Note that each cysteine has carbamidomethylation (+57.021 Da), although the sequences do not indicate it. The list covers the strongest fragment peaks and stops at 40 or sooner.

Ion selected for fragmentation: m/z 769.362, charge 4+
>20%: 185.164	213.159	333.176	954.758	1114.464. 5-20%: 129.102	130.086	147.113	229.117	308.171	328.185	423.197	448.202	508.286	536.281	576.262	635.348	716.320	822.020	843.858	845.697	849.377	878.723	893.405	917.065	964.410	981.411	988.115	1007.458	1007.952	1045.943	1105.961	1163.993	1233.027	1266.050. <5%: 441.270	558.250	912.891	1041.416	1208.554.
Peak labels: 185.164: a2; 213.159: b2; 333.176: y3; 1114.464: y18 2+; 954.758: y24 3+; 328.185: int(VLD); 917.065: y23 3+; 147.113: y1; 448.202: y4; 1163.993: y19 2+; 981.411: y16 2+; 878.723: y22 3+; 822.020: y20 3+; 849.377: y7; 129.102: y1-H2O; 845.697: y21 3+; 308.171: int(VAH); 130.086: y1-NH3; 229.117: int(LD); 576.262: y5; 716.320: y24 4+; 1045.943: y17 2+; 423.197: int(DVAH); 964.410: y8; 1105.961: y18-NH3 2+; 441.270: b4; 912.891: y15 2+; 558.250: y5-H2O
Proposed peptide: LVLDVAHVHEHCCRGDVLDCLQDGEK, 99%
PTMs: only the fixed ones; Formula: C127H204N40O43S3; Order not fixed by the main ion series: L1-V2, C12-L18, C20-L21, G24-E25

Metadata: The sample was obtained from Homo sapiens. Sample details: clinical group: histologically normal; time: fetal; material: heart; extract: basic reversed-phase peptide fractionation; method: basic reversed-phase fractionation, LTQ Orbitrap Elite; fraction: 04. The proteins had been digested by trypsin. Fragmentation by HCD.